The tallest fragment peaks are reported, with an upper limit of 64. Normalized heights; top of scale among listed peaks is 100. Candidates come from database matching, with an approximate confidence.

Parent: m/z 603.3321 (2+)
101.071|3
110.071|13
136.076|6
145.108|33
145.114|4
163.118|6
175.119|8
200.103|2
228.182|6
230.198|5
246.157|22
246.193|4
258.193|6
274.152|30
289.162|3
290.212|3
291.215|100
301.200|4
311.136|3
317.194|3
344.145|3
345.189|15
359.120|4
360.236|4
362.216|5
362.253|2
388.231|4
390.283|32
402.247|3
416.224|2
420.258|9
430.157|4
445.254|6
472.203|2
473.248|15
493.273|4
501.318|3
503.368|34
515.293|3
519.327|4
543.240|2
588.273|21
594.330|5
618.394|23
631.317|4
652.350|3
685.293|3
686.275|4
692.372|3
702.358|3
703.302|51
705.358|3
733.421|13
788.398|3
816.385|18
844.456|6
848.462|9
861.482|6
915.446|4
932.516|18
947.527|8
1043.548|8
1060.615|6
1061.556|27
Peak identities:
m/z 101.071: imm(Q)
m/z 145.108: intact tag
m/z 200.103: int(AQ)
m/z 246.157: a1
m/z 274.152: b1
m/z 291.215: y1
m/z 317.194: a2
m/z 344.145: int(DDL)
m/z 345.189: b2
m/z 359.120: int(QDD)
m/z 390.283: y2
m/z 430.157: int(AQDD)
m/z 445.254: a3
m/z 472.203: int(QDDL)
m/z 473.248: b3
m/z 503.368: y3
m/z 588.273: b4
m/z 594.330: parent-H2O++
m/z 618.394: y4
m/z 685.293: b5-H2O
m/z 686.275: b5-NH3
m/z 703.302: b5
m/z 733.421: y5
m/z 816.385: b6
m/z 844.456: y6-NH3
m/z 861.482: y6
m/z 915.446: b7
m/z 932.516: y7
Possible peptides:
#1 [iTRAQ4plex]-EAQDDLVK[iTRAQ4plex] (0.99)
Modified residues: an iTRAQ 4-plex tag on the N-terminus and an iTRAQ 4-plex tag on K8; Calculated monoisotopic mass: 1204.6543 Da; From protein: Ezrin (Ezr, P26040); Location: 451-458; Measured neutral mass: 1204.650 Da

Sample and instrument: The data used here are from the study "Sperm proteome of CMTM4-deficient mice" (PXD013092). Sample source (organism): Mus musculus. Experimental condition: material: sperm; itraq mix: Cmtm4 knockout and wild type. Digestion of the proteins employed trypsin. Run on Q Exactive.